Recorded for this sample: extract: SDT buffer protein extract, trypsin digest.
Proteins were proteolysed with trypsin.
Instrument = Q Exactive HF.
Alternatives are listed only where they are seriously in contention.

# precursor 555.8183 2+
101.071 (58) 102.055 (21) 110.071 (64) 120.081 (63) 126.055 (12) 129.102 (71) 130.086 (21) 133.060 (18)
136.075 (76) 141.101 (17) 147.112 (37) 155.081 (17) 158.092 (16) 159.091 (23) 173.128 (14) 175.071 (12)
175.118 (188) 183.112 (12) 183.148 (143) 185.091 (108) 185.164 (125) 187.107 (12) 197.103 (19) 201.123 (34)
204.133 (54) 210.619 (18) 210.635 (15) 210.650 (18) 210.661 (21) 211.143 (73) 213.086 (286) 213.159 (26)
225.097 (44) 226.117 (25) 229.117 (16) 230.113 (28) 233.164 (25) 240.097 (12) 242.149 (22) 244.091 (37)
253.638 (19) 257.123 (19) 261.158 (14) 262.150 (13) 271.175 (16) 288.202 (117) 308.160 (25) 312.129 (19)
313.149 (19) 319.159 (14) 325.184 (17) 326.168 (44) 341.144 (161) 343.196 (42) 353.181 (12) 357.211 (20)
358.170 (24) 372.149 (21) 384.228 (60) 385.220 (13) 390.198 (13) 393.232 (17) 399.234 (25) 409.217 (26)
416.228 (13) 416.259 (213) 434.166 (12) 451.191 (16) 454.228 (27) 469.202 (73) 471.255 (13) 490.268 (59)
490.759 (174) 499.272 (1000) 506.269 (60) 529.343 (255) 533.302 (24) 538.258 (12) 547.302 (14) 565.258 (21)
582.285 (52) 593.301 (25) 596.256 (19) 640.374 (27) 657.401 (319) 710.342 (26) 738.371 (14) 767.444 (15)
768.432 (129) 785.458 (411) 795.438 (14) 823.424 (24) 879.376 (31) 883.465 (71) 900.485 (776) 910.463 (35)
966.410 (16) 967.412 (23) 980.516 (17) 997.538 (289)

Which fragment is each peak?
175.118 → y1 +R
529.343 → y5
657.401 → y6 +Q
785.458 → y7 +Q
393.232 → y7^2
900.485 → y8 +D
997.538 → y9 +P
499.272 → y9^2
211.143 → b2 +LP
326.168 → b3 +D
454.228 → b4 +Q
582.285 → b5 +Q
738.371 → b7 +VG
158.092 → y1-NH3
640.374 → y6-NH3
768.432 → y7-NH3
883.465 → y8-NH3
980.516 → y9-NH3
490.268 → y9-H2O^2
490.759 → y9-NH3^2
308.160 → b3-H2O
565.258 → b5-NH3
183.148 → a2
547.302 → p-NH3^2
185.091 → internal-PD-CO
213.086 → internal-PD
244.091 → internal-DQ
257.123 → internal-QQ
341.144 → internal-PDQ
372.149 → internal-DQQ
469.202 → internal-PDQQ
101.071 → immonium Q

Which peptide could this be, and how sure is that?
- LPDQQVGVVR (0.99)

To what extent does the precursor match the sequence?
Calc. m/z 555.8169, error +2.5 ppm.